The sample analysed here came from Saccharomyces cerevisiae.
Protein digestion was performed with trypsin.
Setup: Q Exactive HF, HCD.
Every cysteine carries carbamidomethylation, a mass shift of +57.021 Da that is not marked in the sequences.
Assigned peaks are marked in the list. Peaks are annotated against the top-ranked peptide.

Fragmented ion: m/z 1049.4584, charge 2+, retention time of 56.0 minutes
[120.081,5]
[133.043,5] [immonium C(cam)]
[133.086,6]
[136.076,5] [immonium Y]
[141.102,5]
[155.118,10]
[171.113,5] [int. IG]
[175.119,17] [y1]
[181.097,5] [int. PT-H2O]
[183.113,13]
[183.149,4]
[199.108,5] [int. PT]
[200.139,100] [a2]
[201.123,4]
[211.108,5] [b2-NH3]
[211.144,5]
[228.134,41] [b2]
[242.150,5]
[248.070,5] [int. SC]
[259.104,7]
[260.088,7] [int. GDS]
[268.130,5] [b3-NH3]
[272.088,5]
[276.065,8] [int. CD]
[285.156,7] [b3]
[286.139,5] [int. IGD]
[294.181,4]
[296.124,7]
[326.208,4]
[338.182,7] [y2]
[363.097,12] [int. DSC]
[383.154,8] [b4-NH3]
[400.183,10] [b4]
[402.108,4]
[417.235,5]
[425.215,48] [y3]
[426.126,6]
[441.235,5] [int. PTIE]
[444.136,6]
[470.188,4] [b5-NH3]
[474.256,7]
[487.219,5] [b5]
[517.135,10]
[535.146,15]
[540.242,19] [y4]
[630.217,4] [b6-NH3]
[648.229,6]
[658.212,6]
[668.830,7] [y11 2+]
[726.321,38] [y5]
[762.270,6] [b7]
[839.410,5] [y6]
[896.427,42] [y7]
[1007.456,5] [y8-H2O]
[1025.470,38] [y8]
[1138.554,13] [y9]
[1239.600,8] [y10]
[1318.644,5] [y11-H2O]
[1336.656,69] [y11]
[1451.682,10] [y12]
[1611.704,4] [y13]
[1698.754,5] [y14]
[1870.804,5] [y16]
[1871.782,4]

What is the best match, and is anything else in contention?
- NIGDSCDPTIEGIWDSYR (confidence 99%)